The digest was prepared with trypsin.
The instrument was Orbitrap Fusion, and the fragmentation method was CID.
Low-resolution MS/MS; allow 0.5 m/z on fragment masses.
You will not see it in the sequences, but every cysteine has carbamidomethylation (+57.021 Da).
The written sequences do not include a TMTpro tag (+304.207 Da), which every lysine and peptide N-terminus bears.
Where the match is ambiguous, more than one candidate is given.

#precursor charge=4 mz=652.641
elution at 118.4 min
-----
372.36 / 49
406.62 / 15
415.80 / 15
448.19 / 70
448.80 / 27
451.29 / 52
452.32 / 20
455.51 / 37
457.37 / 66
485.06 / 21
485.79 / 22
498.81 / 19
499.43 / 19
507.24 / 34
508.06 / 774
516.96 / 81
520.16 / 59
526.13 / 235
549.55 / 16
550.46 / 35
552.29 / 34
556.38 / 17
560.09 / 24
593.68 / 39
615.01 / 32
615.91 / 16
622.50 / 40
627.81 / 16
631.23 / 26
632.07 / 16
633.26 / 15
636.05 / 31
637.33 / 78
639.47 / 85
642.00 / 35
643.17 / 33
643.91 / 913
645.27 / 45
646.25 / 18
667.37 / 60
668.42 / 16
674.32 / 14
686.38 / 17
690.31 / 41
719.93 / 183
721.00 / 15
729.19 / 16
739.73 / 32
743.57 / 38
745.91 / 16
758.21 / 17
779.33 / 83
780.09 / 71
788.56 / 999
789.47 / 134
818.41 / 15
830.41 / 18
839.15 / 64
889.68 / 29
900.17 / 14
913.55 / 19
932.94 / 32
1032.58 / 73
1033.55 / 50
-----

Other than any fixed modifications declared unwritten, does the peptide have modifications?
No.

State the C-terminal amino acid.
Lysine, K.

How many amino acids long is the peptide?
Its length is 15 residues.

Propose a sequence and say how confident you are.
LLIVSTTPYSEKDTK
Confidence: firm, 99%
Other possibilities: none

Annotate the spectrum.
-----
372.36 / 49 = unassigned
406.62 / 15 = unassigned
415.80 / 15 = unassigned
448.19 / 70 = unassigned
448.80 / 27 = unassigned
451.29 / 52 = y1+
452.32 / 20 = y1+ 13C
455.51 / 37 = unassigned
457.37 / 66 = unassigned
485.06 / 21 = unassigned
485.79 / 22 = unassigned
498.81 / 19 = unassigned
499.43 / 19 = unassigned
507.24 / 34 = unassigned
508.06 / 774 = b7-H2O++
516.96 / 81 = b7++
520.16 / 59 = unassigned
526.13 / 235 = y8+++
549.55 / 16 = unassigned
550.46 / 35 = unassigned
552.29 / 34 = y2+
556.38 / 17 = unassigned
560.09 / 24 = unassigned
593.68 / 39 = unassigned
615.01 / 32 = unassigned
615.91 / 16 = unassigned
622.50 / 40 = unassigned
627.81 / 16 = unassigned
631.23 / 26 = unassigned
632.07 / 16 = unassigned
633.26 / 15 = unassigned
636.05 / 31 = unassigned
637.33 / 78 = unassigned
639.47 / 85 = unassigned
642.00 / 35 = unassigned
643.17 / 33 = unassigned
643.91 / 913 = unassigned
645.27 / 45 = unassigned
646.25 / 18 = unassigned
667.37 / 60 = y3+
668.42 / 16 = y3+ 13C
674.32 / 14 = unassigned
686.38 / 17 = unassigned
690.31 / 41 = unassigned
719.93 / 183 = unassigned
721.00 / 15 = unassigned
729.19 / 16 = unassigned
739.73 / 32 = unassigned
743.57 / 38 = b4+
745.91 / 16 = unassigned
758.21 / 17 = unassigned
779.33 / 83 = y8-H2O++
780.09 / 71 = unassigned
788.56 / 999 = y8++
789.47 / 134 = unassigned
818.41 / 15 = unassigned
830.41 / 18 = unassigned
839.15 / 64 = y9++
889.68 / 29 = y10++
900.17 / 14 = unassigned
913.55 / 19 = unassigned
932.94 / 32 = unassigned
1032.58 / 73 = b7+
1033.55 / 50 = b7+ 13C
-----

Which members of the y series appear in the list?
y1, y2, y3, y8, y9 and y10.

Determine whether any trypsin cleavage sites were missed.
The peptide has 1, after K12.

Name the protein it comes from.
RuvB-like 2 (RUVBL2, Q9Y230), residues 354 to 368.

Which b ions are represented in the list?
b4 and b7.